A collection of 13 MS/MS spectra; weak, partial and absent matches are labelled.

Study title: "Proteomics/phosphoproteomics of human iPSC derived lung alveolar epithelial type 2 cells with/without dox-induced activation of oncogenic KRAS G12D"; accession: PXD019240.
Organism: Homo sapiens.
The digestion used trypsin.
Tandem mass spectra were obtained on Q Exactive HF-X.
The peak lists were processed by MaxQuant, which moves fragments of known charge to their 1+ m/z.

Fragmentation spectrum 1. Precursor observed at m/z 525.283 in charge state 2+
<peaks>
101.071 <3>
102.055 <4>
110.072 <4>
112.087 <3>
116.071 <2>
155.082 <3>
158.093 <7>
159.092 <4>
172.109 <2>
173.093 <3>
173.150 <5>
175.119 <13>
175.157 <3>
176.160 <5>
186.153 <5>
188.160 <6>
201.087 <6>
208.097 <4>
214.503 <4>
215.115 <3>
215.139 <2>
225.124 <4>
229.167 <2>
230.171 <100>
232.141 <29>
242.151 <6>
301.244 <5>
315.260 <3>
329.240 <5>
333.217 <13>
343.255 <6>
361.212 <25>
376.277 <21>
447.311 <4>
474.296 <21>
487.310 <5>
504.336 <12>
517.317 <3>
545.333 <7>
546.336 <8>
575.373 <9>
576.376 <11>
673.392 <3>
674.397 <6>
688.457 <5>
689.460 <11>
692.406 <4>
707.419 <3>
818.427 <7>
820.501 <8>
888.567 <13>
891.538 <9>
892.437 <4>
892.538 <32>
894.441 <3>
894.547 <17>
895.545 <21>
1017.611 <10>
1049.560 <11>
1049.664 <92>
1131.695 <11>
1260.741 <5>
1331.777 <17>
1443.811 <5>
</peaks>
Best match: (tmt)-VTSWDGR
Confidence: 0.85
Next best: anything else (0.15)
Fragment annotation: R-NH3 immonium at 112.087 | y1-NH3+ at 158.093 | W immonium at 159.092 | y1+ at 175.119 | y2-NH3+ at 215.115 | whole tag at 230.171 | y2+ at 232.141 | a1+ at 301.244 | b1+ at 329.240 | b3+ at 517.317 | b5+ at 818.427 | precursor+ at 1049.560

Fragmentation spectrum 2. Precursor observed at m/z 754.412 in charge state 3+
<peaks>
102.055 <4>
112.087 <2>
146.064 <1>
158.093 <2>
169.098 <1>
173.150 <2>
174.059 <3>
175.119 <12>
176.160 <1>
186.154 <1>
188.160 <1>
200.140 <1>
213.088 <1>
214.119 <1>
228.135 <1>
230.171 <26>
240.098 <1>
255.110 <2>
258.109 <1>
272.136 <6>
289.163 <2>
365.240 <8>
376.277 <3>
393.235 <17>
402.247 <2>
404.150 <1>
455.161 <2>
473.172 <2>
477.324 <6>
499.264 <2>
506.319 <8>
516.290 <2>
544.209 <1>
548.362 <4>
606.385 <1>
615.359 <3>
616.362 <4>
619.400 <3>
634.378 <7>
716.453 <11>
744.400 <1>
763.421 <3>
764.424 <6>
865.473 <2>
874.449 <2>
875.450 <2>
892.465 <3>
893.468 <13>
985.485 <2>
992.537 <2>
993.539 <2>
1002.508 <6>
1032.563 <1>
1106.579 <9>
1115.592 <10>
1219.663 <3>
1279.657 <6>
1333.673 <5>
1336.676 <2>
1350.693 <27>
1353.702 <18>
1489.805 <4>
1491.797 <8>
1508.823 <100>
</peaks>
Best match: (ac)-METSALK(tmt)QQEQPAATK(tmt)
Confidence: 0.90
Fragment annotation: E immonium at 102.055 | a1+ at 146.064 | b1+ at 174.059 | whole tag at 230.171 | y1+ at 376.277 | b3+ at 404.150 | b4-H2O+ at 473.172 | y2+ at 477.324 | b5-H2O+ at 544.209 | y3+ at 548.362 | y4+ at 619.400 | y5+ at 716.453 | b7+ at 1032.563

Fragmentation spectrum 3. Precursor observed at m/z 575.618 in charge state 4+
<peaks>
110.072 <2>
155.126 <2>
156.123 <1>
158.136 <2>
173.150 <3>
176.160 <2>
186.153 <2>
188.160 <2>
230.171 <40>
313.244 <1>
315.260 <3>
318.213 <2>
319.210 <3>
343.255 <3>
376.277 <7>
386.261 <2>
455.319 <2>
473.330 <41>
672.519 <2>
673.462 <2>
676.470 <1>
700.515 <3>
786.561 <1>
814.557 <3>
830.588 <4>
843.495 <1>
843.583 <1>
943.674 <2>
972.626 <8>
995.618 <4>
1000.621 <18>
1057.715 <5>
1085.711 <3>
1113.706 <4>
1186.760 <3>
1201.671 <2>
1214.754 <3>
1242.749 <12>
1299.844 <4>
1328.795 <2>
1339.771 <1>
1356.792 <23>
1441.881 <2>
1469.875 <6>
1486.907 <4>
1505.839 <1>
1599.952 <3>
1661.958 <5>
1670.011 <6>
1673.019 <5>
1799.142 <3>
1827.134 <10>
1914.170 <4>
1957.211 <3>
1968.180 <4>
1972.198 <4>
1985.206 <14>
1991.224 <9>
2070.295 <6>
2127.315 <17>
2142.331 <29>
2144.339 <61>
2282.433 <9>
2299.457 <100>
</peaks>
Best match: (tmt)-LK(tmt)NGELENIK(tmt)PK(tmt)
Confidence: 0.99
Fragment annotation: whole tag at 230.171 | a1+ at 315.260 | b1+ at 343.255 | y1+ at 376.277 | y2-H2O+ at 455.319 | y2+ at 473.330 | a2+ at 672.519 | b2+ at 700.515 | a3+ at 786.561 | b3+ at 814.557 | y3+ at 830.588 | y4+ at 943.674 | a5+ at 972.626 | b5+ at 1000.621 | y5+ at 1057.715 | a6+ at 1085.711 | b6+ at 1113.706 | y6+ at 1186.760 | a7+ at 1214.754 | b7+ at 1242.749 | y7+ at 1299.844 | a8+ at 1328.795 | b8-NH3+ at 1339.771 | b8+ at 1356.792 | a9+ at 1441.881 | b9+ at 1469.875 | y10+ at 1599.952 | a10+ at 1799.142 | b10+ at 1827.134 | y11+ at 1957.211 | precursor+ at 2299.457

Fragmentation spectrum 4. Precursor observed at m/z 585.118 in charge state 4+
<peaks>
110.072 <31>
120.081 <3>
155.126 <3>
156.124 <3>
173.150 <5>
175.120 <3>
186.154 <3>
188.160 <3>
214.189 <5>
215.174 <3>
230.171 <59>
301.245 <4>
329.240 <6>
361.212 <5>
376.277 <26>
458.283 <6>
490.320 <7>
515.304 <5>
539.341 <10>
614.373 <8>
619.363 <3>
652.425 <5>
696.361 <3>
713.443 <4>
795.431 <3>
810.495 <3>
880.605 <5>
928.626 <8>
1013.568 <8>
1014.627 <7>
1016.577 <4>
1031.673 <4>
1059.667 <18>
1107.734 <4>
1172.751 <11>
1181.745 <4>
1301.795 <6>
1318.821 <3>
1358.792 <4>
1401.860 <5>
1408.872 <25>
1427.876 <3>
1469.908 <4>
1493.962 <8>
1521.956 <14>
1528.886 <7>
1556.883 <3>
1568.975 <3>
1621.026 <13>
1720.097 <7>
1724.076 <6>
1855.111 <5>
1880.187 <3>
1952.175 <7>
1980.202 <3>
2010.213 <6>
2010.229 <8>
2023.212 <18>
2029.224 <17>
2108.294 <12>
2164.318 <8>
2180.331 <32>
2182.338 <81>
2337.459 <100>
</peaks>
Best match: (tmt)-VEGVVC(cam)K(tmt)QVFK(tmt)K(tmt)
Confidence: 0.90
Fragment annotation: F immonium at 120.081 | whole tag at 230.171 | a1+ at 301.245 | b1+ at 329.240 | y1+ at 376.277 | b2+ at 458.283 | b3+ at 515.304 | b4+ at 614.373 | b5+ at 713.443 | y3+ at 880.605 | y5+ at 1107.734 | b8+ at 1358.792 | y8+ at 1724.076 | y10+ at 1880.187 | precursor+ at 2337.459

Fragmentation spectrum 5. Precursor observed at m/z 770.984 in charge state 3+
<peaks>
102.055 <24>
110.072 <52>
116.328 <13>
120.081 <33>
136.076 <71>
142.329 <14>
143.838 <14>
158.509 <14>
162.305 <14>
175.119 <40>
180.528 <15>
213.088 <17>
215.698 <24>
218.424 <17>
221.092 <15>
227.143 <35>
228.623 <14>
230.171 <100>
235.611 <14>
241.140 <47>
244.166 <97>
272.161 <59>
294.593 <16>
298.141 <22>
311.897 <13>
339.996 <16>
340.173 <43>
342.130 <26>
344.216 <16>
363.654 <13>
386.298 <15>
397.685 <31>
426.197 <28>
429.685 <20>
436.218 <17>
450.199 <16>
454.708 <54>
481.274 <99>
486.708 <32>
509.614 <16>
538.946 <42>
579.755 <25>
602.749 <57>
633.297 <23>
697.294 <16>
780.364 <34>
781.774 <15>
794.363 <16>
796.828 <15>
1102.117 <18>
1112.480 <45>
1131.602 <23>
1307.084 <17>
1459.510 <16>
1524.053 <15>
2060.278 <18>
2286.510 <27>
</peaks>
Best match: (tmt)-GGHM(ox)DDGGYSMNFNM(ox)SSSR
Confidence: 0.50
Next best: (tmt)-GGHMDDGGYSM(ox)NFNM(ox)SSSR (0.20); (tmt)-GGHM(ox)DDGGYSM(ox)NFNMSSSR (0.15)
The site of the modification is ambiguous.
Fragment annotation (top candidate): H immonium at 110.072 | F immonium at 120.081 | Y immonium at 136.076 | y1+ at 175.119 | whole tag at 230.171 | b3++ at 241.140 | b2+ at 344.216 | b6++ at 429.685 | y4+ at 436.218 | b3+ at 481.274 | b8++ at 486.708 | b10-H2O++ at 602.749 | y6-CH4SO+ at 633.297 | y6+ at 697.294 | y7-CH4SO+ at 780.364 | b6-CH4SO+ at 794.363 | y10-CH4SO+ at 1112.480

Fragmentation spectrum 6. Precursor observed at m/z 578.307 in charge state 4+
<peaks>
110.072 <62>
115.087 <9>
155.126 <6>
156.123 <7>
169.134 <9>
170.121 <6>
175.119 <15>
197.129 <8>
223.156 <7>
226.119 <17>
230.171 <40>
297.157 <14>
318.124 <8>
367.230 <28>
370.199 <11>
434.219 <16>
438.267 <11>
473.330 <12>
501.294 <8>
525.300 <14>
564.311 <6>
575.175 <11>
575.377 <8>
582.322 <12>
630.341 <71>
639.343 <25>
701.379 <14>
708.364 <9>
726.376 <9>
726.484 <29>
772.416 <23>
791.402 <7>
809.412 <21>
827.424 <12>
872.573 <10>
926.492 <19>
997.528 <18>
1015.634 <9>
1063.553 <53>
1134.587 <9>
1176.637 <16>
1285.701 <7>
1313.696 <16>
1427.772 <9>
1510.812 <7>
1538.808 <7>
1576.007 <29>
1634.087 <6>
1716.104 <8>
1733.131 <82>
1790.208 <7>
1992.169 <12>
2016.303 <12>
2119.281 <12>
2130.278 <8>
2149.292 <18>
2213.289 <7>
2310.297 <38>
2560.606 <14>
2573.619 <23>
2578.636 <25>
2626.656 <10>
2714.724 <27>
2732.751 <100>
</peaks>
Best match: (tmt)-HASGGSTVHIHPQAAPVVC(cam)R
Confidence: 0.99
Fragment annotation: H immonium at 110.072 | PV-CO internal at 169.134 | y1+ at 175.119 | PV internal at 197.129 | PQ internal at 226.119 | whole tag at 230.171 | PQA internal at 297.157 | y2-NH3+ at 318.124 | b1+ at 367.230 | y3+ at 434.219 | b2+ at 438.267 | b3+ at 525.300 | b4-H2O+ at 564.311 | b4+ at 582.322 | y5+ at 630.341 | b5+ at 639.343 | y6+ at 701.379 | b6-H2O+ at 708.364 | b6+ at 726.376 | y7+ at 772.416 | b7-H2O+ at 809.412 | b7+ at 827.424 | b8+ at 926.492 | y9+ at 997.528 | b9+ at 1063.553 | y10+ at 1134.587 | b10+ at 1176.637 | a11+ at 1285.701 | b11+ at 1313.696 | a13+ at 1510.812 | b13+ at 1538.808

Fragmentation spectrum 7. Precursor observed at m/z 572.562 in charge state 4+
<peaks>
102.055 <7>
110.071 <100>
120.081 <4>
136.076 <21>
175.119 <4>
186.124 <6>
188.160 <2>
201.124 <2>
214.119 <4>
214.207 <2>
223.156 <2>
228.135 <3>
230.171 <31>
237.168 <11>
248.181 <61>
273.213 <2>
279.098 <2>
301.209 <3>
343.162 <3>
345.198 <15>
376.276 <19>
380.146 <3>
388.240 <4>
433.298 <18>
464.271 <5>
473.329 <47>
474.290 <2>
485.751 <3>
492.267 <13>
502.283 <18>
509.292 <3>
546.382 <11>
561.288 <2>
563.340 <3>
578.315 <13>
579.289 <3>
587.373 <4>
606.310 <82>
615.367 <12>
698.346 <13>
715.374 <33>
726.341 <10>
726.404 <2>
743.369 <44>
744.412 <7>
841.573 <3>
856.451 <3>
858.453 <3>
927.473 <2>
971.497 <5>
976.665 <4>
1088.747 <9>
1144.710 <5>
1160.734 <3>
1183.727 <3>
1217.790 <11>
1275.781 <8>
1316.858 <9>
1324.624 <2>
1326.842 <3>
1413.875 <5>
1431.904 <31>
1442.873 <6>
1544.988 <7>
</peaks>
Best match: (tmt)-ASNLENSTYDLYTIPK(tmt)
Confidence: 0.99
Fragment annotation: E immonium at 102.055 | Y immonium at 136.076 | whole tag at 230.171 | y2++ at 237.168 | a1+ at 273.213 | b1+ at 301.209 | y1+ at 376.276 | b2+ at 388.240 | y2+ at 473.329 | a3+ at 474.290 | b3+ at 502.283 | a4+ at 587.373 | b4+ at 615.367 | b5-H2O+ at 726.404 | b5+ at 744.412 | b6+ at 858.453 | b7-H2O+ at 927.473 | b10+ at 1324.624

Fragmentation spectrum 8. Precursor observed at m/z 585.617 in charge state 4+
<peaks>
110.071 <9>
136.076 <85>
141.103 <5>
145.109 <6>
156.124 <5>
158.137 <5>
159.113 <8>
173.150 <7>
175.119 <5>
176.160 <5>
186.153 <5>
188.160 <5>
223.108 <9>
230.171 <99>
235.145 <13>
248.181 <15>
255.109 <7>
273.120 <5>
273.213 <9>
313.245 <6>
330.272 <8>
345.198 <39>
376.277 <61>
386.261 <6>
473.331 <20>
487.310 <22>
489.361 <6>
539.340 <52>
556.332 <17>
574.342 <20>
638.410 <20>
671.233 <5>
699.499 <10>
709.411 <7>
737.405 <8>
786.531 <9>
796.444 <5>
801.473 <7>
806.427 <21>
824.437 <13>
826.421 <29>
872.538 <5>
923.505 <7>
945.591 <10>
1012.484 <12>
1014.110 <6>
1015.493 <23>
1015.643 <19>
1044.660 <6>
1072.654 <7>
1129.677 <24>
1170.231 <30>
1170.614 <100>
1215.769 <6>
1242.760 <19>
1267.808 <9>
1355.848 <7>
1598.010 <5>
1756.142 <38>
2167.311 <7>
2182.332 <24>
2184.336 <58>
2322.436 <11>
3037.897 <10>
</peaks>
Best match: (tmt)-GK(tmt)NNTVGLIQLNRPK(tmt)
Confidence: 0.90
Fragment annotation: whole tag at 230.171 | y1+ at 376.277 | y2+ at 473.331 | b7-H2O++ at 556.332 | b4+ at 872.538 | a6+ at 1044.660 | b6+ at 1072.654 | b7+ at 1129.677 | precursor++ at 1170.231 | b8+ at 1242.760 | y9+ at 1267.808 | b9+ at 1355.848

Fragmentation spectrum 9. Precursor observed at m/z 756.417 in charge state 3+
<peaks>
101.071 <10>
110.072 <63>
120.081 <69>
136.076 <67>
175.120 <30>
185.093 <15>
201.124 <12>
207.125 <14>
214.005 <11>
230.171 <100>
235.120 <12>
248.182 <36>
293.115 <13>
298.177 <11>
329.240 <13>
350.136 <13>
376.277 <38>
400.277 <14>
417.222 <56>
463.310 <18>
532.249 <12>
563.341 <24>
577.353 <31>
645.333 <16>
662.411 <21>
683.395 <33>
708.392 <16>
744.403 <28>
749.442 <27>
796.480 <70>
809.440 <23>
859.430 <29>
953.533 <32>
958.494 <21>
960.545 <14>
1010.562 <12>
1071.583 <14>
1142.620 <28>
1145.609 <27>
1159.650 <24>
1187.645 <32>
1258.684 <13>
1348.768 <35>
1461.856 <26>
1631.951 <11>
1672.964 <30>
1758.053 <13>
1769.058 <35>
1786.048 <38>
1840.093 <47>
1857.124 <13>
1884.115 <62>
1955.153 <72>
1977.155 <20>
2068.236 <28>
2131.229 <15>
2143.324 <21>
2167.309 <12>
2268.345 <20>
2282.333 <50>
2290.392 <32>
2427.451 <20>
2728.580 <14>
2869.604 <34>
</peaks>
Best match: (tmt)-EGGPLLYEGISLTMNSK(tmt)
Confidence: 0.99
Fragment annotation: Y immonium at 136.076 | whole tag at 230.171 | y1+ at 376.277 | y2+ at 463.310 | y3+ at 577.353 | b5+ at 683.395 | y4+ at 708.392 | b6+ at 796.480 | y5+ at 809.440 | b9+ at 1145.609 | b10+ at 1258.684

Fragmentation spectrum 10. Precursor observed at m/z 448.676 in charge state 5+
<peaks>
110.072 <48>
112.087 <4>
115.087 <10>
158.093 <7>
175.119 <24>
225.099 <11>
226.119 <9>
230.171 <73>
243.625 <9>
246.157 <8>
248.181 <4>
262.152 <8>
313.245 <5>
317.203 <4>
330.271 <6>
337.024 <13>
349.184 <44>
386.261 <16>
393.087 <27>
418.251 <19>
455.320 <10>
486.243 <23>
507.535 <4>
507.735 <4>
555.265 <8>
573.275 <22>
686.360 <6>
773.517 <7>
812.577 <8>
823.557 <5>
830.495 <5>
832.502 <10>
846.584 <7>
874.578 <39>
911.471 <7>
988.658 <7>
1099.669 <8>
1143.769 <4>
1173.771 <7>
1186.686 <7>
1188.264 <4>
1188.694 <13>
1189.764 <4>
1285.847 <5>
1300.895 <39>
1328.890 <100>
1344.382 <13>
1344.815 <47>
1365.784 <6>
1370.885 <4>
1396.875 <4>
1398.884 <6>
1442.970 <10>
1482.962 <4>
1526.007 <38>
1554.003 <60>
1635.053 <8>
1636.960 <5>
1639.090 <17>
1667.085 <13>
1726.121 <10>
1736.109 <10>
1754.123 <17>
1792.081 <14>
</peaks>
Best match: (tmt)-STVK(tmt)PK(tmt)PQLSHSSR
Confidence: 0.99
Fragment annotation: H immonium at 110.072 | R-NH3 immonium at 112.087 | y1-NH3+ at 158.093 | y1+ at 175.119 | SH internal at 225.099 | PQ internal at 226.119 | whole tag at 230.171 | y4++ at 243.625 | y2+ at 262.152 | b1+ at 317.203 | y3+ at 349.184 | b2+ at 418.251 | K(tmt)P internal at 455.320 | y4+ at 486.243 | y5-H2O+ at 555.265 | y5+ at 573.275 | y6+ at 686.360 | K(tmt)PK(tmt) internal at 812.577 | a4+ at 846.584 | b4+ at 874.578 | y8+ at 911.471 | a6+ at 1300.895 | b6+ at 1328.890 | y10+ at 1365.784 | a8+ at 1526.007 | b8+ at 1554.003 | a9+ at 1639.090 | b9+ at 1667.085 | a10+ at 1726.121 | b10-H2O+ at 1736.109 | b10+ at 1754.123

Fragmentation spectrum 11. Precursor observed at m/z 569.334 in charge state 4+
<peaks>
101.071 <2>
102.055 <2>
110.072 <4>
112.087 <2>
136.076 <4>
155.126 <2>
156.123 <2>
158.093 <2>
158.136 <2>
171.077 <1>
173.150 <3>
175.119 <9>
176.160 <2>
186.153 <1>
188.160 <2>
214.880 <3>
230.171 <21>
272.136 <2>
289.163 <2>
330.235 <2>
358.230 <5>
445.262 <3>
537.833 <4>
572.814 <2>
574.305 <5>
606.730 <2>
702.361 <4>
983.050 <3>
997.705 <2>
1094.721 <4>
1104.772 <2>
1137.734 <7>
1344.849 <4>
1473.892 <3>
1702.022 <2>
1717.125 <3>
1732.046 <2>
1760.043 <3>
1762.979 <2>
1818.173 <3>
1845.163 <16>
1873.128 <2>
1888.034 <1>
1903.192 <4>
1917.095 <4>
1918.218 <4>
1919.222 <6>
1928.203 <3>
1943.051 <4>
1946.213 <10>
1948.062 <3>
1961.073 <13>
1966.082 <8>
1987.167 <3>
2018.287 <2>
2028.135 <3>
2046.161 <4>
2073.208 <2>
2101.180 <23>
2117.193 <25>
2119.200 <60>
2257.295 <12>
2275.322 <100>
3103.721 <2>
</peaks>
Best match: (tmt)-QSEQVEK(tmt)NK(tmt)INNR
Confidence: 0.90
Fragment annotation: Q immonium at 101.071 | E immonium at 102.055 | R-NH3 immonium at 112.087 | y1-NH3+ at 158.093 | y1+ at 175.119 | whole tag at 230.171 | y2-NH3+ at 272.136 | y2+ at 289.163 | a1+ at 330.235 | b1+ at 358.230 | b2+ at 445.262 | b3+ at 574.305 | b4+ at 702.361 | y7+ at 1344.849 | y8+ at 1473.892 | y12+ at 1917.095

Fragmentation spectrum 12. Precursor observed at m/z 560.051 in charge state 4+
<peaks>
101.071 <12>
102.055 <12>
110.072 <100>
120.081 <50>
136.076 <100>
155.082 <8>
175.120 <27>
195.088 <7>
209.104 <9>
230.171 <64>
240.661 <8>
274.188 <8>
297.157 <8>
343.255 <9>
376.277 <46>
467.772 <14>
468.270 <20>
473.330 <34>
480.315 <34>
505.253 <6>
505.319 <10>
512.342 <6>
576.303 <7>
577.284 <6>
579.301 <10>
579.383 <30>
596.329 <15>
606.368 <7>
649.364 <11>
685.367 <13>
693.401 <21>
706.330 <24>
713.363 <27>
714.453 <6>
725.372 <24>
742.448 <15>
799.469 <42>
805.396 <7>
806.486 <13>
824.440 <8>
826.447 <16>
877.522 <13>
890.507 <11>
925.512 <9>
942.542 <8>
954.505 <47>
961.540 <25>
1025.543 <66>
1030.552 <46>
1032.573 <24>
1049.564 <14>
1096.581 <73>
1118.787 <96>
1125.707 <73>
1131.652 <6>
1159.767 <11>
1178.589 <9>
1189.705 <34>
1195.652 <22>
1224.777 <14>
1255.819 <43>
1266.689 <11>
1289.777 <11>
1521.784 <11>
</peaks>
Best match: (tmt)-M(ox)AQHLQAAVAFVEQGHVR
Confidence: 0.99
Fragment annotation: Q immonium at 101.071 | E immonium at 102.055 | H immonium at 110.072 | F immonium at 120.081 | y1+ at 175.120 | whole tag at 230.171 | y2+ at 274.188 | y4+ at 468.270 | b3+ at 576.303 | y5-NH3+ at 579.301 | y5+ at 596.329 | b4-CH4SO+ at 649.364 | a4+ at 685.367 | b4+ at 713.363 | y6+ at 725.372 | y7+ at 824.440 | b5+ at 826.447 | b6-CH4SO+ at 890.507 | b6+ at 954.505 | b7-CH4SO+ at 961.540 | b7+ at 1025.543 | b8+ at 1096.581 | b9-CH4SO+ at 1131.652 | b9+ at 1195.652 | b10+ at 1266.689

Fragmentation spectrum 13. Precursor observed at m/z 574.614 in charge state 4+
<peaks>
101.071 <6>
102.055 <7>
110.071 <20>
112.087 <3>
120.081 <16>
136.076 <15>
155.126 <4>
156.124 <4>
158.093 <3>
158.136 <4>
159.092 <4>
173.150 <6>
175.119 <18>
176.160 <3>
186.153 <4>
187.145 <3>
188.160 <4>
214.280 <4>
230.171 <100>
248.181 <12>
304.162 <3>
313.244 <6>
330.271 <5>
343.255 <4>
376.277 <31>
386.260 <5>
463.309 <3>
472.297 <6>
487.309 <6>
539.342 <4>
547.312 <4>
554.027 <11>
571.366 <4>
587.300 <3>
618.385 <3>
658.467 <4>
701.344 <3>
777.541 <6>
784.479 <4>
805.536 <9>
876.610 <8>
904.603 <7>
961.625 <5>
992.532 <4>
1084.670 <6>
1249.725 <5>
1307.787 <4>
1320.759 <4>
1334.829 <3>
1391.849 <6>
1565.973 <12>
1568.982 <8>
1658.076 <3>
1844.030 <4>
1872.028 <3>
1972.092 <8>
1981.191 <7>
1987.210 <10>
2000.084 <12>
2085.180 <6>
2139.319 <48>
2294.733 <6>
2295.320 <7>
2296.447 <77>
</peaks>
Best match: (tmt)-AK(tmt)FVGPGGYNLK(tmt)K(tmt)
Confidence: 0.90
Fragment annotation: F immonium at 120.081 | Y immonium at 136.076 | whole tag at 230.171 | y1+ at 376.277 | b2+ at 658.467 | a3+ at 777.541 | b3+ at 805.536 | a4+ at 876.610 | b4+ at 904.603 | b5+ at 961.625 | y8+ at 1334.829 | y9+ at 1391.849